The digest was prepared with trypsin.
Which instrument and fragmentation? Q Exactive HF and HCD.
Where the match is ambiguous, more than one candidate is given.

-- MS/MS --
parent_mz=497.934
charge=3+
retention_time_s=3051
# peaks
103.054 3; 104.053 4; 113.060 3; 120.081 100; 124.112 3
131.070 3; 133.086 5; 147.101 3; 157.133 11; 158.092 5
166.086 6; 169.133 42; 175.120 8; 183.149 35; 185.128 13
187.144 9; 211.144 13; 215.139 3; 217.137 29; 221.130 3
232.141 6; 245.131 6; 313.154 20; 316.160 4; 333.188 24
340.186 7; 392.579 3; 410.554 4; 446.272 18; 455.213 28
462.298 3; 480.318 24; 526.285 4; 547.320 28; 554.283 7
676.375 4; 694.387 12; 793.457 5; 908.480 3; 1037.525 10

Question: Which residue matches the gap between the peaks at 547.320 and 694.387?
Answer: gap=147.067; residue=phenylalanine (F); residue mass=147.068

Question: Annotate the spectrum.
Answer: y1 = 175.120, y2 = 232.141, y3 = 333.188, y4 = 446.272, y5 = 547.320, y6 = 694.387, y7 = 793.457, y8 = 908.480, y9 = 1037.525, b2 = 245.131, y1-NH3 = 158.092, y3-NH3 = 316.160, y6-H2O = 676.375, a2 = 217.137, int PI-CO = 183.149, int TI-CO = 187.144, int PI = 211.144, int TI = 215.139, int PIE = 340.186, int PIED = 455.213, int PIEDV = 554.283, imm M = 104.053, imm F = 120.081

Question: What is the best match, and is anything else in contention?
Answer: LMPIEDVFTITGR
Chance of being right: 99%

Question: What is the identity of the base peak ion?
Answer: The ion imm F accounts for m/z 120.081: the immonium ion of phenylalanine.

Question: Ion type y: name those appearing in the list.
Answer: y1, y2, y3, y4, y5, y6, y7, y8 and y9.

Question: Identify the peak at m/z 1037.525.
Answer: The peak at m/z 1037.525 is y9: the last 9 residues (EDVFTITGR), charge 1+.

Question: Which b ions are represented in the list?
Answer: b2.